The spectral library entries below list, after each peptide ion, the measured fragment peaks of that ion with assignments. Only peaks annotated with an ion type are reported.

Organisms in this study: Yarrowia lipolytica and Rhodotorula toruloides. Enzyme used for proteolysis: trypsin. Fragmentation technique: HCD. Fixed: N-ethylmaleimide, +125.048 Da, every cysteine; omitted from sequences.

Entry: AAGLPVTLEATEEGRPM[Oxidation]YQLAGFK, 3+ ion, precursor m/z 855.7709
<peaks>
115.086 : 2 "a2"
143.080 : 4 "b2"
169.132 : 6 "int PV-CO"
183.148 : 1 "int LP-CO"
197.127 : 3 "int PV"
200.101 : 22 "b3"
211.145 : 1 "int LP"
242.148 : 1 "int QL"
268.166 : 2 "y5^2+"
285.191 : 15 "a4"
294.180 : 1 "y2"
298.174 : 4 "int PVT"
313.185 : 5 "b4"
351.203 : 3 "y3"
411.258 : 1 "int LPVT"
422.238 : 2 "y4"
535.319 : 2 "y5"
540.303 : 2 "int PVTLE"
771.378 : 2 "y13^2+"
821.897 : 3 "y14^2+"
825.413 : 2 "y15-CH4SO^2+"
857.415 : 10 "y15^2+"
889.931 : 2 "y16-CH4SO^2+"
921.937 : 11 "y16^2+"
978.478 : 9 "y17^2+"
997.004 : 8 "y18-CH4SO^2+"
1019.991 : 2 "y18-H2O^2+"
1029.002 : 27 "y18^2+"
1046.535 : 2 "y19-CH4SO^2+"
1070.545 : 3 "y9"
1078.533 : 7 "y19^2+"
1095.065 : 34 "y20-CH4SO^2+"
1118.052 : 4 "y20-H2O^2+"
1127.063 : 100 "y20^2+"
1183.598 : 2 "y21^2+"
1212.110 : 4 "y22^2+"
</peaks>
Estimated probability: 99%

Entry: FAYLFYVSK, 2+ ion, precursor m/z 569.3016
<peaks>
120.080 : 84 "imm(F)"
129.102 : 2 "y1-H2O"
130.086 : 3 "y1-NH3"
136.075 : 42 "imm(Y)"
147.112 : 3 "y1"
191.118 : 61 "a2"
207.112 : 4 "int AY-CO"
216.134 : 3 "y2-H2O"
219.113 : 41 "b2"
233.164 : 1 "int LF-CO"
234.145 : 15 "y2"
235.106 : 2 "int AY"
249.159 : 15 "int YL-CO"
261.159 : 3 "int LF"
277.154 : 8 "int YL"
283.143 : 3 "int FY-CO"
311.139 : 6 "int FY"
333.214 : 12 "y3"
382.176 : 16 "b3"
410.207 : 2 "int FYV"
424.223 : 13 "int YLF"
460.249 : 5 "y7^2+"
467.264 : 3 "a4"
495.264 : 3 "b4"
496.277 : 15 "y4"
523.293 : 3 "int LFYV"
587.288 : 6 "int YLFY"
643.345 : 52 "y5"
756.427 : 47 "y6"
919.491 : 100 "y7"
990.527 : 33 "y8"
</peaks>
Estimated probability: 99%

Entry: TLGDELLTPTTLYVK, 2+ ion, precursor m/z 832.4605
<peaks>
136.075 : 8 "imm(Y)"
147.112 : 5 "y1"
173.056 : 6 "int GD"
187.143 : 63 "a2"
215.138 : 26 "b2"
243.134 : 6 "int EL"
286.139 : 8 "int LGD"
302.099 : 12 "int GDE"
387.188 : 15 "b4"
409.244 : 14 "y3"
415.182 : 7 "int LGDE"
498.217 : 18 "b5-H2O"
516.228 : 16 "b5"
576.303 : 7 "int PTTLY"
601.318 : 8 "a6"
611.304 : 25 "b6-H2O"
629.311 : 20 "b6"
724.387 : 14 "b7-H2O"
821.477 : 84 "y7"
823.449 : 9 "prec-H2O^2+"
922.522 : 100 "y8"
1035.608 : 85 "y9"
1148.690 : 45 "y10"
1277.735 : 21 "y11"
1431.770 : 8 "y13-H2O"
1449.782 : 52 "y13"
</peaks>
Estimated probability: 99%

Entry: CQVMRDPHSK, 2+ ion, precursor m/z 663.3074
<peaks>
110.071 : 5 "imm(H)"
129.102 : 4 "y1-H2O"
207.124 : 3 "int PH-CO"
234.145 : 10 "y2"
235.119 : 22 "int PH"
322.149 : 4 "int PHS"
357.122 : 2 "b2"
371.205 : 5 "y3"
450.245 : 10 "y4-H2O"
456.191 : 2 "b3"
468.257 : 36 "y4"
546.737 : 5 "b8^2+"
590.260 : 4 "b9^2+"
654.299 : 7 "prec-H2O^2+"
858.358 : 100 "b6"
955.403 : 5 "b7"
1064.475 : 2 "a8"
1092.468 : 7 "b8"
</peaks>
Estimated probability: 98%

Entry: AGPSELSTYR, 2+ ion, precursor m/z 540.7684
<peaks>
127.085 : 2 "int GP-CO"
129.065 : 2 "b2"
136.074 : 9 "imm(Y)"
155.080 : 5 "int GP"
157.096 : 4 "int PS-CO"
175.118 : 8 "y1"
185.091 : 8 "int PS"
265.120 : 8 "int TY"
295.140 : 4 "b4-H2O"
296.124 : 2 "int PSE-H2O"
313.150 : 3 "b4"
314.134 : 5 "int PSE"
338.180 : 2 "y2"
419.211 : 4 "y7-H2O^2+"
424.180 : 5 "b5-H2O"
427.220 : 3 "int PSEL"
439.230 : 5 "y3"
467.735 : 12 "y8-H2O^2+"
476.740 : 100 "y8^2+"
496.242 : 6 "y9-H2O^2+"
505.253 : 12 "y9^2+"
526.261 : 29 "y4"
531.761 : 8 "prec-H2O^2+"
537.271 : 2 "b6-H2O"
639.346 : 33 "y5"
768.388 : 24 "y6"
837.409 : 5 "y7-H2O"
855.421 : 33 "y7"
952.475 : 6 "y8"
1009.502 : 2 "y9"
</peaks>
Estimated probability: 99%